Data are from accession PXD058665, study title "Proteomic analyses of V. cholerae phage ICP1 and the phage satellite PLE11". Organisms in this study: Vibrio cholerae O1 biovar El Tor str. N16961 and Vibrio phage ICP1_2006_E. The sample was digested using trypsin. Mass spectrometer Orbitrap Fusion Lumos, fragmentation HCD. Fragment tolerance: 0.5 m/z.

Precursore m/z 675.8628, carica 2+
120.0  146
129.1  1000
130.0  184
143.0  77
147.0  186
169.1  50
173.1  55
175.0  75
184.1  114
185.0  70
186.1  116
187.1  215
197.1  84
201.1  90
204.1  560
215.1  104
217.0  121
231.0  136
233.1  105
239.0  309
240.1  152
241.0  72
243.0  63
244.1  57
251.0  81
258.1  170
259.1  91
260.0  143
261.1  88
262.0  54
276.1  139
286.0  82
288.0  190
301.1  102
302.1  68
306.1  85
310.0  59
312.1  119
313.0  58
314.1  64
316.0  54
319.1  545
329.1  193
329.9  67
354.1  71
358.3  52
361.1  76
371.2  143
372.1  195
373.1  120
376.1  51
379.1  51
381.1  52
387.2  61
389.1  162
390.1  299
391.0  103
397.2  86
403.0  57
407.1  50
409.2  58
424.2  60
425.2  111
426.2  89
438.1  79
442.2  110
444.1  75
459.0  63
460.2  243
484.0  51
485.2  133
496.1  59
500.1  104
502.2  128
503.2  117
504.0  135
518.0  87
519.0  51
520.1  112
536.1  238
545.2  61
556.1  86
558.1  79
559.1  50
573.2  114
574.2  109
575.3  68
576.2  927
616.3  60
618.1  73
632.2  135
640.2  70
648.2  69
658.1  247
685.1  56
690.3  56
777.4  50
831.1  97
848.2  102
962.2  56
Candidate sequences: {"KFLMQEAIAN(deam)GK": "99%"}
Precursor error: +7.2 ppm
Cleavages seen: 9 of 11
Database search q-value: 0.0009
Protein: Uncharacterized protein ORF127 (ORF127, F1D1F0)
Residues: 81-92
Neutral mass: 1349.711 Da
Residues the ladder does not order: K1-F2, A7-I8
Matched peaks: 120.0 [immonium F], 129.1 [y1-H2O+], 147.0 [y1+], 186.1 [y2-H2O+], 187.1 [y2-NH3+], 204.1 [y2+], 258.1 [b2-H2O+], 276.1 [b2+], 301.1 [y3-H2O+], 319.1 [y3+], 361.1 [a3+], 371.2 [b3-H2O+], 372.1 [y4-H2O+ or b3-NH3+], 389.1 [b3+], 390.1 [y4+], 391.0 [y4+ iso1], 485.2 [y5-H2O+], 502.2 [b4-H2O+], 503.2 [y5+ or b4-NH3+], 520.1 [b4+], 648.2 [b5+], 777.4 [b6+]